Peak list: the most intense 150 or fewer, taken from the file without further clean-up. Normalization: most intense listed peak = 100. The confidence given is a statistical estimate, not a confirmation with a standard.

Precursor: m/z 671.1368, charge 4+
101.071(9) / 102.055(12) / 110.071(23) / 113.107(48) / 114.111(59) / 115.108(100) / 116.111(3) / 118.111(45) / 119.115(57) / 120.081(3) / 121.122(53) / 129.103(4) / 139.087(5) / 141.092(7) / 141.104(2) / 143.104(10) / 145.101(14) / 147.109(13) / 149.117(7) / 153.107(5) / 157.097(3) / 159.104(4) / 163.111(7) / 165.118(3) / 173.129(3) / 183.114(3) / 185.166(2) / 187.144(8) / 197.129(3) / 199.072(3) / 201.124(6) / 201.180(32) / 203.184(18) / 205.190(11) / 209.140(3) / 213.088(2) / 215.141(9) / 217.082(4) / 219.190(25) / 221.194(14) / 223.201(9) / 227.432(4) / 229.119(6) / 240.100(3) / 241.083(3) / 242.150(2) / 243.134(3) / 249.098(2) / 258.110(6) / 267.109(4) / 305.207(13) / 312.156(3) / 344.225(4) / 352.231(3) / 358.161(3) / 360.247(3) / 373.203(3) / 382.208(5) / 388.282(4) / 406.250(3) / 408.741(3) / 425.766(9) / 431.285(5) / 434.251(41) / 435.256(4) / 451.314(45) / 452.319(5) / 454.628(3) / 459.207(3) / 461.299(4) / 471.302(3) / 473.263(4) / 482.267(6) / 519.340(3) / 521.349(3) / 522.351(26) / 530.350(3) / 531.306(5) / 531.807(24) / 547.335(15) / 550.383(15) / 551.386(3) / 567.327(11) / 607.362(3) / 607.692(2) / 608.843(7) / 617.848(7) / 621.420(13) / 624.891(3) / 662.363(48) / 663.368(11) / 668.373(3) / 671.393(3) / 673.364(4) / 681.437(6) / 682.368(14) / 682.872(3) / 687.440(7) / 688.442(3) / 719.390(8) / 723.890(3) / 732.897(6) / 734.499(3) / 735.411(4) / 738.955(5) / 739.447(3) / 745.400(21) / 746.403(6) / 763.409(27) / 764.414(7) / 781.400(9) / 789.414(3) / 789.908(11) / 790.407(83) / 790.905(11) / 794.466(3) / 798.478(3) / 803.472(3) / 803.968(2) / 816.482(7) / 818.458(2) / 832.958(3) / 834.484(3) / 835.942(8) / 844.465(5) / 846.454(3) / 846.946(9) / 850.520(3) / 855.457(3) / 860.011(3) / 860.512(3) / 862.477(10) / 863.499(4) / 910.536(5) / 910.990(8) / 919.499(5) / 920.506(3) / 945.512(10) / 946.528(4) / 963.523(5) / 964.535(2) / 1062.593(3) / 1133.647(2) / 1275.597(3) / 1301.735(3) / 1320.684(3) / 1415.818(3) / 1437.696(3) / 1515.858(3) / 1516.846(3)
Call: [iTRAQ8plex]-ELDTVTLEDIK[iTRAQ8plex]EHVK[iTRAQ8plex] (very strong)
Modified residues: an iTRAQ 8-plex tag on the N-terminus, an iTRAQ 8-plex tag on K11 and an iTRAQ 8-plex tag on K15; Matched intensity: 52%; Bonds covered: 14 of 14; Species: Capra hircus; Precursor neutral mass: 2680.518 Da; Residues the ladder does not order: none
What each peak is:
m/z 102.06: E immonium
m/z 110.07: H immonium
m/z 113.11: tag reporter
m/z 114.11: tag reporter
m/z 115.11: tag reporter
m/z 116.11: tag reporter
m/z 118.11: tag reporter
m/z 119.12: tag reporter
m/z 121.12: tag reporter
m/z 344.23: y3 2+
m/z 358.16: int LED
m/z 408.74: y4 2+
m/z 434.25: b1
m/z 435.26: b1 M+1
m/z 451.31: y1
m/z 452.32: y1 M+1
m/z 454.63: y6 3+
m/z 459.21: int TLED
m/z 519.34: a2
m/z 547.34: b2
m/z 550.38: y2
m/z 551.39: y2 M+1
m/z 607.36: y10 3+
m/z 607.69: y10 3+ M+1
m/z 624.89: y5 2+
m/z 662.36: b3
m/z 663.37: b3 M+1
m/z 681.44: y6 2+
m/z 687.44: y3
m/z 688.44: y3 M+1
m/z 735.41: a4
m/z 738.96: y7 2+
m/z 745.40: b4-H2O
m/z 746.40: b4-H2O M+1
m/z 763.41: b4
m/z 764.41: b4 M+1
m/z 794.47: y8-H2O 2+
m/z 798.48: y4-H2O
m/z 803.47: y8 2+
m/z 803.97: y8 2+ M+1
m/z 816.48: y4
m/z 834.48: a5
m/z 844.47: b5-H2O
m/z 860.01: y9 2+
m/z 860.51: y9 2+ M+1
m/z 862.48: b5
m/z 910.54: y10 2+
m/z 945.51: b6-H2O
m/z 963.52: b6
m/z 964.54: b6 M+1
m/z 1320.68: b9

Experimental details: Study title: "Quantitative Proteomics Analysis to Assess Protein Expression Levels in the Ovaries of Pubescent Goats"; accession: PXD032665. Source organism: Capra hircus. Sample details: strain: Anhui white goat; material: ovary; itraq mix: prepubertal and pubertal ovaries. The digesting enzyme was trypsin. MS instrument: Q Exactive HF.